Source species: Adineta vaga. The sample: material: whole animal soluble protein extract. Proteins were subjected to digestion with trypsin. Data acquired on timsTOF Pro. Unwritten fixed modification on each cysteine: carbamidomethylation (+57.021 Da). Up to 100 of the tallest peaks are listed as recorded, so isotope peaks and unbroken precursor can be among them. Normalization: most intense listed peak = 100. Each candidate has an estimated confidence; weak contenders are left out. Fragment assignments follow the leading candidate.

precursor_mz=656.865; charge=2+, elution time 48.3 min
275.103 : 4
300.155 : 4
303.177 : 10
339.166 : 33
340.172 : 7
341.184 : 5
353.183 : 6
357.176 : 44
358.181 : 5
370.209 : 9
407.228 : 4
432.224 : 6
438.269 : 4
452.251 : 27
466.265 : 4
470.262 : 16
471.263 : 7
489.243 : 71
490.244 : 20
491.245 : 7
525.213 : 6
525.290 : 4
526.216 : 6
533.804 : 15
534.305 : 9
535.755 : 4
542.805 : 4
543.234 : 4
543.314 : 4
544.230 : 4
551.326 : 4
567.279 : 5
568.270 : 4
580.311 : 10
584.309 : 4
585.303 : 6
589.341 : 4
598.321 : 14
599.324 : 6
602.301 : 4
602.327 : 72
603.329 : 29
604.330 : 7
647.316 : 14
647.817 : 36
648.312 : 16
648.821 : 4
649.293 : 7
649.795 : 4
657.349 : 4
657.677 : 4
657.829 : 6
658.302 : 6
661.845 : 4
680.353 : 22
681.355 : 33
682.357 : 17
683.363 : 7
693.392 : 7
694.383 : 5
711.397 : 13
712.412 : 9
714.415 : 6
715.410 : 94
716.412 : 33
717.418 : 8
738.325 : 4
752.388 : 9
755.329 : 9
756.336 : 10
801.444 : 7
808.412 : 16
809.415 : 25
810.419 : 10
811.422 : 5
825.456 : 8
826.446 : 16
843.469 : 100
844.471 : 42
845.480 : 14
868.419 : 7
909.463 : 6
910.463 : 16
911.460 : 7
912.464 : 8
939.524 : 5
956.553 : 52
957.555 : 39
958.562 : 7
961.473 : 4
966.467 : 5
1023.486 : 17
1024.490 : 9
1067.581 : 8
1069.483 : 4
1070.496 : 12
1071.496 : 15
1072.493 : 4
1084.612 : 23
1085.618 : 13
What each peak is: 303.177 = y2 +QR | 432.224 = y3 +E | 489.243 = y4 +G | 602.327 = y5 +I | 715.410 = y6 +I | 843.469 = y7 +Q | 956.553 = y8 +L | 1084.612 = y9 +Q | 542.805 = y9^2 | 357.176 = b3 +EVQ | 470.262 = b4 +L | 598.321 = b5 +Q | 711.397 = b6 +I | 584.309 = y5-18 | 585.303 = y5-17 | 825.456 = y7-18 | 826.446 = y7-17 | 939.524 = y8-17 | 1067.581 = y9-17 | 533.804 = y9-18^2 | 339.166 = b3-18 | 452.251 = b4-18 | 580.311 = b5-18 | 693.392 = b6-18 | 694.383 = b6-17 | 300.155 = int. IGE | 370.209 = int. QLQ | 340.172 = b3-18 13C | 358.181 = b3 13C | 471.263 = b4 13C | 490.244 = y4 13C | 491.245 = y4 13C2 | 534.305 = y9-18^2 13C | 599.324 = b5 13C | 603.329 = y5 13C | 604.330 = y5 13C2 | 716.412 = y6 13C | 717.418 = y6 13C2 | 844.471 = y7 13C | 845.480 = y7 13C2 | 957.555 = y8 13C | 958.562 = y8 13C2 | 1085.618 = y9 13C
Best candidate: EVQLQIIGEQR
Chance of being right: 99%
PTMs: none
Observed mass: 1311.715 Da
Order not fixed by the main ion series: E1-V2, Q10-R11